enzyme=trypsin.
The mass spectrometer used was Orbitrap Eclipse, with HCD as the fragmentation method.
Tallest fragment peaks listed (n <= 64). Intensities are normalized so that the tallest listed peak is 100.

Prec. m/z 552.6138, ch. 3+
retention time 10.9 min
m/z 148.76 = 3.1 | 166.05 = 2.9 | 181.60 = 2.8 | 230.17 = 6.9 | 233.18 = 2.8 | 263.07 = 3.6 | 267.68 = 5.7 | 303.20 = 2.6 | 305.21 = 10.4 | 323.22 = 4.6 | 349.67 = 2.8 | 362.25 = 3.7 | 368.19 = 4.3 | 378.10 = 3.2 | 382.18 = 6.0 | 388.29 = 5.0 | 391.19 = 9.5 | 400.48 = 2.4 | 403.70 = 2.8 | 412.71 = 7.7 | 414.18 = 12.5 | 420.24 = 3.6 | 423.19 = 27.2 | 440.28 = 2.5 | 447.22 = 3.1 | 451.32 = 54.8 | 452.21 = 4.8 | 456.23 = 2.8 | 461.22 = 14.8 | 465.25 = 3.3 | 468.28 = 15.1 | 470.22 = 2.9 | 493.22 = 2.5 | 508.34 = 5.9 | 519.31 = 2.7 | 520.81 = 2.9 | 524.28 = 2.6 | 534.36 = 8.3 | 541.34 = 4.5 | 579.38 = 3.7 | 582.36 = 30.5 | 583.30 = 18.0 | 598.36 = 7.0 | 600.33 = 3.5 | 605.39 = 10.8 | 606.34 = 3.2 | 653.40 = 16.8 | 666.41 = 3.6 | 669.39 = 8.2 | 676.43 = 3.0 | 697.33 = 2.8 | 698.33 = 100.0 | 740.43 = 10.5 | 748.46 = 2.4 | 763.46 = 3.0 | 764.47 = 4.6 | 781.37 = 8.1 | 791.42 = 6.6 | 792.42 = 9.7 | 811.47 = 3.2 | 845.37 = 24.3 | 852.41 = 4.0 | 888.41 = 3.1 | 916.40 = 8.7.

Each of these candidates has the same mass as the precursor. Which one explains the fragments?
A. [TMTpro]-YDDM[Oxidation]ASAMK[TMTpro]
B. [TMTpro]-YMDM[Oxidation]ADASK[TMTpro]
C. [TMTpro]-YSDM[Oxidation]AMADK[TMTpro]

Answer: A

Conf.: very strong, 99%
Peak annotations:
ion	m/z
internal DM[Oxidation]	263.07
whole tag	305.21
internal DDM[Oxidation]	378.10
a1	440.28
y1	451.32
b1	468.28
y2	582.36
b2	583.30
y3	653.40
b3	698.33
y4	740.43
b4-CH4SO	781.37
y5	811.47
b4	845.37
b5-CH4SO	852.41
a5	888.41
b5	916.40